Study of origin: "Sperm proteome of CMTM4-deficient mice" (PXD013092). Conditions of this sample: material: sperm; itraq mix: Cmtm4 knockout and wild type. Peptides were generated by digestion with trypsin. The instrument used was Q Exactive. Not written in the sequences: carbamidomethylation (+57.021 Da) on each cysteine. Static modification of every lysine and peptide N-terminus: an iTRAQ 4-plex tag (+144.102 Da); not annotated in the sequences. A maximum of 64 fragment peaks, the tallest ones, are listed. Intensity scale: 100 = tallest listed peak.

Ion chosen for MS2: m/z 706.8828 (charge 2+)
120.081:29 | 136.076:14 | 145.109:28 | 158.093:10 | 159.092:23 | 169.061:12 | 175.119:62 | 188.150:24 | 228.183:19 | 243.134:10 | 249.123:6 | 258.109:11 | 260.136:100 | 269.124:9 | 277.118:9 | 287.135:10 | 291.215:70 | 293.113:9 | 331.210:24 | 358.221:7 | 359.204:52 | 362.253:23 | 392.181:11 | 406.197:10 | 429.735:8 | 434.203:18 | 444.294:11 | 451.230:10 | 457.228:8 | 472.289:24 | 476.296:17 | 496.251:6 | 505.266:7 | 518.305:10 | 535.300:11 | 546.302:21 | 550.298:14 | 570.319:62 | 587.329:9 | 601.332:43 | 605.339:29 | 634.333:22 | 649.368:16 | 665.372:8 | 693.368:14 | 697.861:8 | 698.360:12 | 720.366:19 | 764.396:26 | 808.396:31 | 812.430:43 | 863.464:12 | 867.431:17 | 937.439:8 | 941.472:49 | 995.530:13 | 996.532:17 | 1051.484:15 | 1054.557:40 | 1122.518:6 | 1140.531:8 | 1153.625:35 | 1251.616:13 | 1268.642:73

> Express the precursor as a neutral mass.
Multiplying (m/z − 1.00728) by 2 gives a neutral mass of 1411.751 Da.

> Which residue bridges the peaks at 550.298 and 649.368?
Observed 99.070, residue mass 99.068, matched to valine (V).

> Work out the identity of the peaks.
120.08,Imm-F
136.08,Imm-Y
145.11,whole tag
158.09,y1-NH3
175.12,y1
243.13,int. LE
249.12,int. FE-CO
260.14,b1
277.12,int. FE
287.14,y2-NH3
293.11,int. EY
331.21,a2
359.20,b2
392.18,int. EYV
406.20,int. LEY
434.20,y3-NH3
444.29,a3
451.23,y3
472.29,b3
505.27,int. VLEY
550.30,y4
601.33,b4
649.37,y5
764.40,b5
812.43,y6
863.46,b6
941.47,y7
1054.56,y8
1153.63,y9

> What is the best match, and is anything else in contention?
DVLEYVVFER
Assignment confidence: 99%
Alternatives: n/a

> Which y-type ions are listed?
y1, y3, y4, y5, y6, y7, y8 and y9.

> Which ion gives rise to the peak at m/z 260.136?
m/z 260.136 is b1: the first residue (D), charge 1+.